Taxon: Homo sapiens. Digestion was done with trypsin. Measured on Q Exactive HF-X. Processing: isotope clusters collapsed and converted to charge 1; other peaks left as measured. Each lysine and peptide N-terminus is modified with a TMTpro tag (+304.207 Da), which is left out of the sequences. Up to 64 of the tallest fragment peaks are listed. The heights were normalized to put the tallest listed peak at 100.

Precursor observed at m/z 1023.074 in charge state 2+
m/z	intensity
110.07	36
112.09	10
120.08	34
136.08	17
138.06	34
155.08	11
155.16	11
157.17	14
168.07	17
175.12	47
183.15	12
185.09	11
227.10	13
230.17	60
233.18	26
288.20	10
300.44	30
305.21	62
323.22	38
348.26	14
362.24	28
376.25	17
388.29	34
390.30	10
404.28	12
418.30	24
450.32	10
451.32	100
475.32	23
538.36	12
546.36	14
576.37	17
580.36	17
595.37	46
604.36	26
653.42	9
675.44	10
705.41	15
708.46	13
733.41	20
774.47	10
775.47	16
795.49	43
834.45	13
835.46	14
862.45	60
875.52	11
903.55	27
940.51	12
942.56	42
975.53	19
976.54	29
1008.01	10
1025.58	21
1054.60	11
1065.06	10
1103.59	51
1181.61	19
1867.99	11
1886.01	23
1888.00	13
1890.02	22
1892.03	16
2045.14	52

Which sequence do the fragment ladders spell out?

The 2+ precursor ion, m/z 1023.074, has neutral mass 2044.133 Da.

y series, reading in from the C-terminus, initial value water plus a proton (19.018):
y1 451.32: +432.30 = K(+304.21)
y2 538.36: +87.04 = S
y3 595.37: +57.01 = G
y4 708.46: +113.09 = L/I
y5 795.49: +87.03 = S
y6 942.56: +147.07 = F
Intact peptide (MH+) less the final y ion: 1102.58 = an unresolved gap

b-ion series, N-terminus onward, starting at 1.007 (a proton):
b1 362.24: +361.23 = G with the terminal +304.21
b2 475.32: +113.08 = L/I
b3 604.36: +129.04 = E
b4 733.41: +129.05 = E
b5 862.45: +129.04 = E
b6 975.53: +113.08 = L/I
b7 1103.59: +128.06 = Q

Matched peptide: GLEEELQFSLGSK. Calculated mass: 2044.134 Da. Telling L from I takes more than these masses.

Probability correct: 99%
Fragment ions:
mz,ion
120.08,imm. F
305.21,whole tag
362.24,b1
451.32,y1
475.32,b2
538.36,y2
576.37,a3
595.37,y3
604.36,b3
705.41,a4
708.46,y4
733.41,b4
795.49,y5
834.45,a5
835.46,a5 iso1
862.45,b5
942.56,y6
975.53,b6
1103.59,b7
2045.14,p